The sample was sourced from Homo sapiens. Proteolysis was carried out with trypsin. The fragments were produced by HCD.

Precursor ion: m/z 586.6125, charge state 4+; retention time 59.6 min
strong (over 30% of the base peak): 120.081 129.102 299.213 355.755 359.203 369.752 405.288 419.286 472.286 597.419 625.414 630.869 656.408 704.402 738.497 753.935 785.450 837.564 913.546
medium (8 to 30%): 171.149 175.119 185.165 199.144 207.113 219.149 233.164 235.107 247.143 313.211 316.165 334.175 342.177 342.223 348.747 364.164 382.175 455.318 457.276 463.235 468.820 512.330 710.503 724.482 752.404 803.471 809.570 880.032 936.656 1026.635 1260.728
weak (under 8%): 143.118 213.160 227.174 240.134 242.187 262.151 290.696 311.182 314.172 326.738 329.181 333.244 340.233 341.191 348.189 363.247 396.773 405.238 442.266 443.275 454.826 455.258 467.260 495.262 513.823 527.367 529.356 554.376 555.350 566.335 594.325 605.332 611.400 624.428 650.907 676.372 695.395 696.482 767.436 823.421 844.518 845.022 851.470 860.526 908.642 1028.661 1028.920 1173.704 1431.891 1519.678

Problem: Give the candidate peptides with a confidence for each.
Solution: GKRLGILVVFSFIKEAILPSR
How sure: 0.99

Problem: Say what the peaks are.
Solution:
120.081 immonium F
171.149 internal VV-CO
175.119 y1
185.165 internal LV-CO
199.144 internal VV
207.113 internal FS-CO
213.160 internal LV
219.149 internal VF-CO
227.174 internal IL
235.107 internal FS
242.187 internal IK
247.143 internal VF
262.151 y2
313.211 b6++
314.172 internal EAI
316.165 internal VFS-H2O
329.181 internal KEA
334.175 internal VFS
341.191 y3-H2O
342.177 y3-NH3
342.223 b3
348.189 internal SFI
359.203 y3
364.164 internal FSF-H2O
369.752 b7++
382.175 internal FSF
419.286 b8++
442.266 internal IKEA
455.258 y4-NH3
457.276 y8++
468.820 b9++
472.286 y4
495.262 internal FSFI
512.330 b5
513.823 y9++
597.419 a6
625.414 b6
630.869 y11++
656.408 y6
695.395 y12-H2O++
704.402 y12++
710.503 a7
738.497 b7
753.935 y13++
767.436 y7-H2O
785.450 y7
803.471 y14++
809.570 a8
837.564 b8
844.518 b15++
845.022 b15++ isotope
880.032 b16++
913.546 y8
1026.635 y9
1173.704 y10
1260.728 y11